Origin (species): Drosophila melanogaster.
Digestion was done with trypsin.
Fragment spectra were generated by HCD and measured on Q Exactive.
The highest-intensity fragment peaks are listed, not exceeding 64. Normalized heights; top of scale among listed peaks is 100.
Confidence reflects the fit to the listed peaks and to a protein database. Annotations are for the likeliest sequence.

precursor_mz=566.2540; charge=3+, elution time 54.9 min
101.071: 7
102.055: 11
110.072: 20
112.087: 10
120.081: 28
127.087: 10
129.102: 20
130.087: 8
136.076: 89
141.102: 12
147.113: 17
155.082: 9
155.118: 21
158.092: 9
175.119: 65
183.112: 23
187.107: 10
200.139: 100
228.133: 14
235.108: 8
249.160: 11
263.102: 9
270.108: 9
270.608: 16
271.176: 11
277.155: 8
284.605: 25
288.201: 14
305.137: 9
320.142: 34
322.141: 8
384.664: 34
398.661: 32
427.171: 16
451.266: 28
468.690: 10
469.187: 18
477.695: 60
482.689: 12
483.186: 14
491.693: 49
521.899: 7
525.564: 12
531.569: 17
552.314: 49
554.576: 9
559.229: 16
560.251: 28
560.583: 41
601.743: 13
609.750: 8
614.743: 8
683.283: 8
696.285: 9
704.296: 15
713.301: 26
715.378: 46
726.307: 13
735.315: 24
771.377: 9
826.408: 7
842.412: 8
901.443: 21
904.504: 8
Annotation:
ion	m/z
y1	175.119
y2	288.201
y3	451.266
y4	552.314
y5	715.378
y7	901.443
y12++	735.315
b2	228.133
y1-NH3	158.092
y2-NH3	271.176
y6-H2O	826.408
y11-NH3++	683.283
y12-H2O++	726.307
a2	200.139
parent-H2O+++	560.251
parent-NH3+++	560.583
internal SV	187.107
internal YL-CO	249.160
internal YL	277.155
immonium Q	101.071
immonium E	102.055
immonium R-NH3	112.087
immonium Y	136.076
Top hit: NISQSVEGEYTYLR + a calcium ion in place of two protons (+37.947 Da) (site open) (confidence 0.90)
Protein match: FACT complex subunit spt16 (dre4, Q8IRG6)
Protein positions: 562-575
Protein's organism: Drosophila melanogaster
Neutral mass: 1695.740 Da